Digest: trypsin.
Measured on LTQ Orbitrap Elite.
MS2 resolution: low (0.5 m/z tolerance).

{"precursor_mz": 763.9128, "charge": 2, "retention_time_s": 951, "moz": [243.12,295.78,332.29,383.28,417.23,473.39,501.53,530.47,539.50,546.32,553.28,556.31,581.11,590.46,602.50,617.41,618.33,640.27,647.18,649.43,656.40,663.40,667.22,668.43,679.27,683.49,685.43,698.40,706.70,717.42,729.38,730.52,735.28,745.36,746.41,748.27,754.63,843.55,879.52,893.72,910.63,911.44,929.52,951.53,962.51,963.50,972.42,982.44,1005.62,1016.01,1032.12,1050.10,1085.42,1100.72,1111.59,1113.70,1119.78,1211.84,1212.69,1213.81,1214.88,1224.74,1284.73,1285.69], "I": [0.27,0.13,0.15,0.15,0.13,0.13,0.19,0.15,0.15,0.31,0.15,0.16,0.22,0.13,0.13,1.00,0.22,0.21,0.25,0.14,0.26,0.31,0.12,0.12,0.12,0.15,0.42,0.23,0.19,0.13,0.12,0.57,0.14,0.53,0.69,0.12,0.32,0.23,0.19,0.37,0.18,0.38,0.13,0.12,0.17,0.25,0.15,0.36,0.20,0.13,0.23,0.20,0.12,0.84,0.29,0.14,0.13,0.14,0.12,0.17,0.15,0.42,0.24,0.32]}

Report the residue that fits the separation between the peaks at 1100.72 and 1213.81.
The interval measures 113.09 and matches leucine or isoleucine (L/I), residue mass 113.08.

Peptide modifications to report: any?
None to report.

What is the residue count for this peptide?
Peptide length = 13 residues.

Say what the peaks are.
| m/z | ion |
|---|---|
| 417.23 | y3 +LER |
| 546.32 | y4 +E |
| 617.41 | y5 +A |
| 730.52 | y6 +I |
| 843.55 | y7 +L |
| 1100.72 | y9 +QE |
| 1213.81 | y10 +L |
| 1284.73 | y11 +A |
| 243.12 | b2 +NQ |
| 910.63 | b8 |
| 963.50 | b9-H2O |
| 656.40 | a6 |
| 754.63 | p-H2O^2 |
| 618.33 | y5 13C |
| 1214.88 | y10 13C |

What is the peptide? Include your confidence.
NQALQELIAELER - 99%